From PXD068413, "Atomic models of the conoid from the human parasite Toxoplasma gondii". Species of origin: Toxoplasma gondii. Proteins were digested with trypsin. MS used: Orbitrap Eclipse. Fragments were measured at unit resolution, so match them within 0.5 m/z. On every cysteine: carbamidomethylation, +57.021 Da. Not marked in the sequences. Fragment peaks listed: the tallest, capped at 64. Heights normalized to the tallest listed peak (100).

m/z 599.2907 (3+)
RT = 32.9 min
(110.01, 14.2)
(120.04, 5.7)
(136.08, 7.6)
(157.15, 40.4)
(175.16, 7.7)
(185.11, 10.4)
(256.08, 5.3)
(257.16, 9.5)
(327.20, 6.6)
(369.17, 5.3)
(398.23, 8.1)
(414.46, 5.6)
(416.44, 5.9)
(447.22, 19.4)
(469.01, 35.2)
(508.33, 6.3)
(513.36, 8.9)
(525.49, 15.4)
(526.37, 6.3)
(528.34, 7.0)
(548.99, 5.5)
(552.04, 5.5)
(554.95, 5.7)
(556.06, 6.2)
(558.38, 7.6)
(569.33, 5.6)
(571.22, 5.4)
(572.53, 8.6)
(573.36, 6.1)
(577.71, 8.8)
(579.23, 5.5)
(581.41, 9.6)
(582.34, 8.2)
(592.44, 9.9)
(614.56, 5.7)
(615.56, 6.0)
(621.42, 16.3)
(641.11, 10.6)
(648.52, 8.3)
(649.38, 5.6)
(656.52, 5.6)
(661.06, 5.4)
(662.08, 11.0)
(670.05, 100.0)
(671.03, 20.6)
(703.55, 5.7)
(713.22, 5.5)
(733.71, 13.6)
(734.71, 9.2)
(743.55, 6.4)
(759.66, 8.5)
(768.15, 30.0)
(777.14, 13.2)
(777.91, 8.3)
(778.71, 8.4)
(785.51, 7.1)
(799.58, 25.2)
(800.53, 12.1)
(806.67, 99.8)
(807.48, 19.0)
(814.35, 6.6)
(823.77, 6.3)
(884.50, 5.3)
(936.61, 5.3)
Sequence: AIGSEPPCCLGEPRPR
Estimated confidence: 99%
Not ruled out: nothing close
Modifications: only the fixed ones
Calculated monoisotopic mass: 1794.8505 Da
Explained intensity: 39%
Cleavages seen: 5 of 15
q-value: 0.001
Source protein: non-specific serine/threonine protein kinase (TGME49_289050, S8EWT9)
Residues: 1200-1215
Taxon: Toxoplasma gondii
Ion assignments:
157.15 → a_2 or y_1-H2O
175.16 → y_1
185.11 → b_2
447.22 → y_11+++
508.33 → y_4-NH3
525.49 → y_4
526.37 → y_4 13C
621.42 → y_10++
670.05 → y_11++
806.67 → y_14++